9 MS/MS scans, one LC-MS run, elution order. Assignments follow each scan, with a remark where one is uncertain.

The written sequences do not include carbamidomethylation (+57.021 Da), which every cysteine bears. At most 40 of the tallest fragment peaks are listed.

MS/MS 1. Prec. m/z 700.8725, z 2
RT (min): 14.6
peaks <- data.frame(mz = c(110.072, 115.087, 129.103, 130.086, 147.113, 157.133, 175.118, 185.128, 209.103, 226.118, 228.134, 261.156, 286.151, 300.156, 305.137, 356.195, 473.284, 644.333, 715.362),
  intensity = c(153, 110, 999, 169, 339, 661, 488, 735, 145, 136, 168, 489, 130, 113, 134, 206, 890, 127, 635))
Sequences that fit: none found
Neutral mass: 1399.730 Da

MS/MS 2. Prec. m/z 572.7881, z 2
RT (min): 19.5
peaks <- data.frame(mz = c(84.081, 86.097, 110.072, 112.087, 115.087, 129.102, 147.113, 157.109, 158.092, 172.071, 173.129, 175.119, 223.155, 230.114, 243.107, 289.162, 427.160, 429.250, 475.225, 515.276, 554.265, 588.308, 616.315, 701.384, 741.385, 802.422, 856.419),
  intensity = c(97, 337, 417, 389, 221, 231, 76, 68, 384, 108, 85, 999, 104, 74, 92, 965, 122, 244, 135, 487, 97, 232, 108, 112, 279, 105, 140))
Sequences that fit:
#1 DGDRLLADGGR (confidence 98%)
Modified residues: none
Matched intensity: 71%
Bonds covered: 7 of 10
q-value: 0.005
Neutral mass: 1143.562 Da
Explained peaks: 86.097 [imm. L/I], 112.087 [imm. R-NH3], 157.109 [y1-H2O], 158.092 [y1-NH3], 175.119 [y1], 289.162 [y3], 427.160 [b4-NH3], 429.250 [y8²⁺], 475.225 [y5], 515.276 [y10²⁺], 588.308 [y6], 741.385 [b7], 856.419 [b8]

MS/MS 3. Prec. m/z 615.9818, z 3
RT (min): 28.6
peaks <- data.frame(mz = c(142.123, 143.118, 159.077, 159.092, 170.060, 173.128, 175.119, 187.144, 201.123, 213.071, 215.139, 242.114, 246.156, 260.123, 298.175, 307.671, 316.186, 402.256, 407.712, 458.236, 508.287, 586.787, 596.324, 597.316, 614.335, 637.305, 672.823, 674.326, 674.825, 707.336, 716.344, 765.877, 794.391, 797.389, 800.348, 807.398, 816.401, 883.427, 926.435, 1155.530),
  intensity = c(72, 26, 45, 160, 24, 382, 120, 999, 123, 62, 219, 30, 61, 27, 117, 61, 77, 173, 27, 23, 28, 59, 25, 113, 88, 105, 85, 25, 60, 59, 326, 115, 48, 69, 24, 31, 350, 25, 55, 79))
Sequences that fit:
#1 TITVSATGTVEAEPDQAR (confidence 65%)
Neutral mass: 1844.924 Da
Explained peaks: 159.077 [internal-SA], 173.128 [internal-TV-CO], 175.119 [y1], 187.144 [a2], 201.123 [internal-TV], 215.139 [b2], 242.114 [internal-SAT-H2O], 246.156 [y2], 260.123 [internal-SAT], 298.175 [b3-H2O], 316.186 [b3], 586.787 [y11²⁺], 637.305 [y12²⁺], 672.823 [y13²⁺], 707.336 [y14-H2O²⁺], 716.344 [y14²⁺], 765.877 [y15²⁺], 807.398 [y16-H2O²⁺], 816.401 [y16²⁺], 1155.530 [y11-NH3]

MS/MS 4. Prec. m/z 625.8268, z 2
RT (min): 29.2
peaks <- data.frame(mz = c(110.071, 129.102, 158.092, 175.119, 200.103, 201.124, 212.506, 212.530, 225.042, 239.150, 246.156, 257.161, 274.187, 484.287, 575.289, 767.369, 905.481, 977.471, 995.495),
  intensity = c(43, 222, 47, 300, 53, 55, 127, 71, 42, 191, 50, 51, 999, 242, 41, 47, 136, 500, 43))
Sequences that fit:
#1 VRIDQYSDVR (confidence 90%)
Modified residues: none
Matched intensity: 73%
Bonds covered: 3 of 9
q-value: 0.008
Neutral mass: 1249.639 Da
Explained peaks: 158.092 [y1-NH3], 175.119 [y1], 239.150 [b2-NH3], 257.161 [y2-NH3], 274.187 [y2], 484.287 [b4], 767.369 [y6], 977.471 [b8]

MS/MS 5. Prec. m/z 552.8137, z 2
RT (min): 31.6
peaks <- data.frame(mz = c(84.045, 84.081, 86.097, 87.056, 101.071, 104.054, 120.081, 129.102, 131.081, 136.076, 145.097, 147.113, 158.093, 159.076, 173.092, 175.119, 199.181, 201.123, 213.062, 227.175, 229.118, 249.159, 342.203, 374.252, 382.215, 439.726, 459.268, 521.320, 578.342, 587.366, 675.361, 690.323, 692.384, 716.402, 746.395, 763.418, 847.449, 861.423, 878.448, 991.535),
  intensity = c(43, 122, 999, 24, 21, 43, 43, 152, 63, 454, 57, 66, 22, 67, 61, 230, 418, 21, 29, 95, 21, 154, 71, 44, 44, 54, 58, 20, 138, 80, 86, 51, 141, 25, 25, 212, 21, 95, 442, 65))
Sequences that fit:
#1 ILDRTMTVR (confidence 65%)
Neutral mass: 1103.613 Da
Explained peaks: 86.097 [imm. L/I], 104.054 [imm. M], 158.093 [y1-NH3], 175.119 [y1], 199.181 [a2], 201.123 [internal-TV], 227.175 [b2], 229.118 [internal-LD], 342.203 [b3], 382.215 [y6²⁺], 439.726 [y7²⁺], 746.395 [y6-NH3], 763.418 [y6], 861.423 [y7-NH3], 878.448 [y7], 991.535 [y8]

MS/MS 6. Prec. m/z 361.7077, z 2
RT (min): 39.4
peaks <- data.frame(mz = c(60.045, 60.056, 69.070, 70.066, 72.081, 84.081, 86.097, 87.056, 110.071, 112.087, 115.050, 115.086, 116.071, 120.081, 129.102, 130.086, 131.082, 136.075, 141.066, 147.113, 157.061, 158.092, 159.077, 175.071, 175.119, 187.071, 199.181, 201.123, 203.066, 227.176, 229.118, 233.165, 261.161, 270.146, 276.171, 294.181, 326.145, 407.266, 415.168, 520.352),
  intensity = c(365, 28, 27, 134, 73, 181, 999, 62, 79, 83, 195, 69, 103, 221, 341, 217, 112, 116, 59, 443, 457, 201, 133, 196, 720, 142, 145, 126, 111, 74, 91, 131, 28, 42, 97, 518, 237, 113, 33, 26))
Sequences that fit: no reliable match
Neutral mass: 721.401 Da

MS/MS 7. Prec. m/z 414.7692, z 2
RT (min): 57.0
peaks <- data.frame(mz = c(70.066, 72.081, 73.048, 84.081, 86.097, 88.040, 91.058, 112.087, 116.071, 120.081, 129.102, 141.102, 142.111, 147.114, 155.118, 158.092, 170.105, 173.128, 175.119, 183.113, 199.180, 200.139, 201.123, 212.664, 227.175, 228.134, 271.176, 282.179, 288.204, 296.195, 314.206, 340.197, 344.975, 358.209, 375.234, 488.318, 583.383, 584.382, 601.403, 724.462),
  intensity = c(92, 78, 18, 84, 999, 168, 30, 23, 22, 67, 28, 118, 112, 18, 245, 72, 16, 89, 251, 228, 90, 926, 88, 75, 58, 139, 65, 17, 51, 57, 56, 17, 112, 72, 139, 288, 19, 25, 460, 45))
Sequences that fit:
#1 NILLSIR (confidence 90%)
Modified residues: none
Matched intensity: 75%
Bonds covered: 5 of 6
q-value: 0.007
Neutral mass: 827.524 Da
Explained peaks: 86.097 [imm. L/I], 112.087 [imm. R-NH3], 158.092 [y1-NH3], 173.128 [internal-LS-CO], 175.119 [y1], 183.113 [internal-LS-H2O], 199.180 [internal-IL-CO], 200.139 [a2], 201.123 [internal-LS], 227.175 [internal-IL], 228.134 [b2], 271.176 [y2-NH3], 288.204 [y2], 296.195 [internal-LLS-H2O], 314.206 [internal-LLS], 358.209 [y3-NH3], 375.234 [y3], 488.318 [y4], 584.382 [y5-NH3], 601.403 [y5]

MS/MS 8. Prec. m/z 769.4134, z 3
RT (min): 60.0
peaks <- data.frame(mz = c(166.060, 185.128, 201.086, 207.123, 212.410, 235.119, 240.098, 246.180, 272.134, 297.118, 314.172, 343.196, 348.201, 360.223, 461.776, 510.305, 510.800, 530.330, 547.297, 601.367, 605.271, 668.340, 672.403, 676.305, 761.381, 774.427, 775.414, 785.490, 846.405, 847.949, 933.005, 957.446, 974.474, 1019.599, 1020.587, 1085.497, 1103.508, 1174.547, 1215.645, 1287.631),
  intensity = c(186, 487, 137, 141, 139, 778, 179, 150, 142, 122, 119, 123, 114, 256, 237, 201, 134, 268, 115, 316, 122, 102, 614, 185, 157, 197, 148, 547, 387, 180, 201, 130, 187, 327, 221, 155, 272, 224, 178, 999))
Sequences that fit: not identified
Neutral mass: 2305.218 Da

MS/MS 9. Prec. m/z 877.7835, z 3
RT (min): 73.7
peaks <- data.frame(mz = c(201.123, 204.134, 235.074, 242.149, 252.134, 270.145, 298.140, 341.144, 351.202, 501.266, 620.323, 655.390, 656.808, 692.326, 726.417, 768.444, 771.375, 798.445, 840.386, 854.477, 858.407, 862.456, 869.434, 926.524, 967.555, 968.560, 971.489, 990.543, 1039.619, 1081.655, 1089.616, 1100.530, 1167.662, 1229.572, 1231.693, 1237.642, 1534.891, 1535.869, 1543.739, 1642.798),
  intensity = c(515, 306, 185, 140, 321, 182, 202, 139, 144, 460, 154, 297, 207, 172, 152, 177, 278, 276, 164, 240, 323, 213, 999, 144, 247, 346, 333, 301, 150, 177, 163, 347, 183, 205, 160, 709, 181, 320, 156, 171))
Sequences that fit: unknown
Neutral mass: 2630.329 Da

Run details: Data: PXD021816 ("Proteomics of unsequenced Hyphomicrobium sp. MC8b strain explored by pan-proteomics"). The biological material was derived from Hyphomicrobium sp. MC8b. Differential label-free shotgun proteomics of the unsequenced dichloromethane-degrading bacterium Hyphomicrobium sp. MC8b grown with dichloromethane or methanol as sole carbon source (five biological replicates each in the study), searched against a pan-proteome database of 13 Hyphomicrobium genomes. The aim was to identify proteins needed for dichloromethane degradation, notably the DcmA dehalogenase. Sample details: strain: MC8b; material: cells; medium: mineral minimal medium; time: exponential phase; genome: PRJEB40967. Enzyme used for proteolysis: trypsin. MS used: Q Exactive HF.